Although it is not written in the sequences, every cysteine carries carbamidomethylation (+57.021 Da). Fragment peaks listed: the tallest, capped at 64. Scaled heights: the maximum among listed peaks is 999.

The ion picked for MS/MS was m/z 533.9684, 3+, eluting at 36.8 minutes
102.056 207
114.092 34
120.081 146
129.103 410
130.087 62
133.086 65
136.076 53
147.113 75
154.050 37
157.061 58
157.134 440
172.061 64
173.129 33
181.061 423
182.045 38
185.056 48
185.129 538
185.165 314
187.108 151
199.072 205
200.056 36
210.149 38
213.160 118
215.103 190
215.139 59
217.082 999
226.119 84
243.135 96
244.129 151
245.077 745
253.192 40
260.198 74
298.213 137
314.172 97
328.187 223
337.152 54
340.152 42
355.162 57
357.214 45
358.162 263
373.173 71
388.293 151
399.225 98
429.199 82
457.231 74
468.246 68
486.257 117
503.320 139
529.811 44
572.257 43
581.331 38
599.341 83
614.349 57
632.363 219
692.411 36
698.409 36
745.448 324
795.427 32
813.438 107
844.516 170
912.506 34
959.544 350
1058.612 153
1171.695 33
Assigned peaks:
147.113  y1
260.198  y2
388.293  y3
503.320  y4
632.363  y5
745.448  y6
844.516  y7
959.544  y8
1058.612  y9
529.811  y9^2
1171.695  y10
245.077  b2
358.162  b3
429.199  b4
129.103  y1-H2O
130.087  y1-NH3
614.349  y5-H2O
340.152  b3-H2O
217.082  a2
157.134  int LA-CO
185.129  int LA
185.165  int LV-CO
187.108  int VD-CO
213.160  int LV
215.103  int VD
215.139  int EL-CO
243.135  int EL
244.129  int DK
298.213  int LAL
314.172  int ELA
328.187  int LVD
355.162  int EDK-H2O
357.214  int DKL
373.173  int EDK
399.225  int ALVD
457.231  int DVIE
486.257  int IEDK
102.056  E immonium
Sequence: DELALVDVIEDKLK - 50%; DELALVDVLEDKLK - 50%
Neutral mass: 1598.883 Da

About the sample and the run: Organism of origin: Homo sapiens. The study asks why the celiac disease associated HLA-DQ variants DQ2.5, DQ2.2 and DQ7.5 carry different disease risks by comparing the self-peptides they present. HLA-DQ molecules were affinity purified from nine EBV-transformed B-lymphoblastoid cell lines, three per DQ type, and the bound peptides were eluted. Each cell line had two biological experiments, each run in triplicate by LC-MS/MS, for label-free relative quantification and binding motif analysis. Sample conditions: strain: EBV-transformed B-lymphoblastoid cell line; material: cells; medium: RPMI with 10% fetal calf serum; extract: HLA-DQ bound peptides, anti-DQ affinity purification and acid elution; method: nano-LC C18, Q Exactive data-dependent acquisition, positive mode. Method used for fragmentation: HCD.